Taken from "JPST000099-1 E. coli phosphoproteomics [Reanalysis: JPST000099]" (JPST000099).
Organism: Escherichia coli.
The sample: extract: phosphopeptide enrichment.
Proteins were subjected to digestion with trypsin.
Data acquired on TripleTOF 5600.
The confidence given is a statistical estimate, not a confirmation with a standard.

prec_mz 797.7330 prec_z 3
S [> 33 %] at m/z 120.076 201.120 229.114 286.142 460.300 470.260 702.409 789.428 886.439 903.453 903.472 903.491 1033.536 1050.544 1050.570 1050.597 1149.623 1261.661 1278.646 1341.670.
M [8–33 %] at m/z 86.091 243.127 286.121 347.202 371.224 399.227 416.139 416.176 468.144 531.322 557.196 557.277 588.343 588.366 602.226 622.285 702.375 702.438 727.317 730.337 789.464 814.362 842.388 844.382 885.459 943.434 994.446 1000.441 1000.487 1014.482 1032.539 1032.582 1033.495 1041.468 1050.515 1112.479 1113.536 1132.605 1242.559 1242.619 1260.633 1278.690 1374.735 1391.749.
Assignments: {"y3": 347.202, "y5": 531.322, "y6": 588.343, "y8": 789.428, "y9": 903.472, "y10": 1050.544, "y11": 1149.623, "y12": 1278.646, "y13": 1391.749, "b2": 229.114, "b3": 286.142, "b4": 399.227, "b5": 470.260, "b8": 814.362, "b9": 1000.441, "b10": 1113.536, "b11": 1242.559, "y9-H2O": 885.459, "y9-NH3": 886.439, "y10-H2O": 1032.539, "y10-NH3": 1033.495, "y12-H2O": 1260.633, "y13-NH3": 1374.735, "a2": 201.120}
Match: DLGIADNDWIEVFNSNGALTAR
Confidence: 99%
Other candidates: none close
Calculated mass: 2390.1503 Da
Error: +11.2 ppm
Cleavages seen: 14 of 21
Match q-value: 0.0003
From protein: Respiratory nitrate reductase 1 alpha chain (narG, P09152)
Position in protein: 1127-1148
Precursor neutral mass: 2390.177 Da